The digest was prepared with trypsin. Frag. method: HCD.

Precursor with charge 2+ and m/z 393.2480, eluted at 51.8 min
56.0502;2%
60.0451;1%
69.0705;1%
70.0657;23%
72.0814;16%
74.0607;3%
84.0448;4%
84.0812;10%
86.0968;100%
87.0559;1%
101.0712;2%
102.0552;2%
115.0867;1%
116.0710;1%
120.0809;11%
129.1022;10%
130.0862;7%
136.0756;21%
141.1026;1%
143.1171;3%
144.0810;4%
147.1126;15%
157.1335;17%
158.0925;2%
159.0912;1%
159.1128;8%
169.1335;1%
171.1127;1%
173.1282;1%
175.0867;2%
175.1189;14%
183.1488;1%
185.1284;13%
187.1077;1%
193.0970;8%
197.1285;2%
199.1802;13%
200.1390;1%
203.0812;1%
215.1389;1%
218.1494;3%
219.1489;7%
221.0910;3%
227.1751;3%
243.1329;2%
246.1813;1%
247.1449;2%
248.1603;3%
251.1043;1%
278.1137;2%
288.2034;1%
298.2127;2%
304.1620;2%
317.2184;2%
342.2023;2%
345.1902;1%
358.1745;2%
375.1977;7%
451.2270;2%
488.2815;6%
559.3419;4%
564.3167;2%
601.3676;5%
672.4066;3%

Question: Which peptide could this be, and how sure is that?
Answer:
  IAILAER	0.99

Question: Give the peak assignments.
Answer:
84.0448 imm(E-H2O)
86.0968 imm(L/I)
102.0552 imm(E)
157.1335 a2
158.0925 y1-NH3
175.1189 y1
185.1284 b2
199.1802 int IL-CO
227.1751 int IL
298.2127 b3
304.1620 y2
358.1745 y3-NH3
375.1977 y3
488.2815 y4
601.3676 y5
672.4066 y6

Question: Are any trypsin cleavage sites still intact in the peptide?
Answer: None present.

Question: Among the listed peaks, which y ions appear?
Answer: y1, y2, y3, y4, y5 and y6.

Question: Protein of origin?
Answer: Clathrin/coatomer adaptor adaptin-like N-terminal domain-containing protein (PANT1444_LOCUS635, A0A7S0H914, Phaeocystis antarctica), residues 417 to 423.

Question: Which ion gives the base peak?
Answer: m/z 86.0968 is labelled imm(L/I), which refers to the immonium ion of leucine or isoleucine.